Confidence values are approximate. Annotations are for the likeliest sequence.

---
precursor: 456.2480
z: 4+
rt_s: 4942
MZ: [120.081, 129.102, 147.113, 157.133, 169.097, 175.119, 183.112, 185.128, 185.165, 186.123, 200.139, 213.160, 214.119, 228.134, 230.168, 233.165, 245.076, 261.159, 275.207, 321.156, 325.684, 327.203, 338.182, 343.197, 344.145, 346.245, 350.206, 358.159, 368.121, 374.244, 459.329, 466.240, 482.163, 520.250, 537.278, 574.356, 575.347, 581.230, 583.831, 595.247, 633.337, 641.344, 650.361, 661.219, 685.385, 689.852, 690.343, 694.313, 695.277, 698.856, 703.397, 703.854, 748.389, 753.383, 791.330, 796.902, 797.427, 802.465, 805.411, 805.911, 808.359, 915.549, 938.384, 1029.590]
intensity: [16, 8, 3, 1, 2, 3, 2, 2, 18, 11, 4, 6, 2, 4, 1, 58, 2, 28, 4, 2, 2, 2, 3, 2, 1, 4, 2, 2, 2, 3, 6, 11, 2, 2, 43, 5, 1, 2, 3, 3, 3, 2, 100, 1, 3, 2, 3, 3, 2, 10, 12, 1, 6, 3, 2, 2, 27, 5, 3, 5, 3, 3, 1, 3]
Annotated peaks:
ion	m/z
y1 +K	147.113
y2 +K	275.207
y3 +A	346.245
y4 +L	459.329
y4++	230.168
y5 +D	574.356
y6 +E	703.397
y7 +V	802.465
y8 +L	915.549
y9 +N	1029.590
y10++ +H	583.831
y11++ +D	641.344
y12++ +D	698.856
y12+++	466.240
y13++ +V	748.389
y14++ +N	805.411
y14+++	537.278
b2 +VL	213.160
b3 +N	327.203
y1-H2O	129.102
y6-H2O	685.385
y6-H2O++	343.197
y12-H2O++	689.852
y12-NH3++	690.343
y14-NH3++	796.902
a2	185.165
VED internal	344.145
EDL internal	358.159
DDH internal	368.121
DDHN internal	482.163
y14++ iso1	805.911
Putative peptide: VLNVDDHNLVEDLAKK (0.99)
Modifications: none | Chemical formula: C79H132N22O27 | Calculated monoisotopic mass: 1820.9632 Da | Intensity explained: 37% | Neutral mass: 1820.963 Da

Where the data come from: Sample details: organism: Saccharomyces cerevisiae. Digested with trypsin. Acquired with HCD fragmentation.